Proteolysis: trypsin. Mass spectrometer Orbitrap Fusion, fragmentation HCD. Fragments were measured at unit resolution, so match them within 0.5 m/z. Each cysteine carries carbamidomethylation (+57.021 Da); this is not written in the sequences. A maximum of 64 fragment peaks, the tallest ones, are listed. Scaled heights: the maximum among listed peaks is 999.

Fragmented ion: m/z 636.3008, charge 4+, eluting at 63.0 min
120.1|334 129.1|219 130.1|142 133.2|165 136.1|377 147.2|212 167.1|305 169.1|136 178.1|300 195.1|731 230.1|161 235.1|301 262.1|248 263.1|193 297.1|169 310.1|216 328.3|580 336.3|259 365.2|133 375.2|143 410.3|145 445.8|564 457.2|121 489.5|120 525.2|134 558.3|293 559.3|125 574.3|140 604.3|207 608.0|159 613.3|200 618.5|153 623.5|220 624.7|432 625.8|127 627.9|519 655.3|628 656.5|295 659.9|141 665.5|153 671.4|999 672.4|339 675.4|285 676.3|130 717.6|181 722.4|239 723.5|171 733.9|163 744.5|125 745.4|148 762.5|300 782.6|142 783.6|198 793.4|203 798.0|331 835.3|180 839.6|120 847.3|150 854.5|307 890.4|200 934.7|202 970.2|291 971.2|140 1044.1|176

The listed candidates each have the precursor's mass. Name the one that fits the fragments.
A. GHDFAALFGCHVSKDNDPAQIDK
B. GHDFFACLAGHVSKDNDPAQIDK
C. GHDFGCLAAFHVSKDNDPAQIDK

B: GHDFFACLAGHVSKDNDPAQIDK. Matched b and y ion counts: 18 for A, 26 for B and 19 for C.

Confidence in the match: 0.99
Peak assignments: y1 at 147.2, y2 at 262.1, y3 at 375.2, y5 at 574.3, y6 at 671.4, y6++ at 336.3, y12++ at 665.5, y13++ at 733.9, y14++ at 762.5, y15++ at 798.0, y16++ at 854.5, y17++ at 934.7, y17+++ at 623.5, y18++ at 970.2, y21+++ at 783.6, b2 at 195.1, b3 at 310.1, b4 at 457.2, b5 at 604.3, b6 at 675.4, b7 at 835.3, b17+++ at 624.7, y1-H2O at 129.1, a2 at 167.1, imm(F) at 120.1, y6 13C at 672.4, b6 13C at 676.3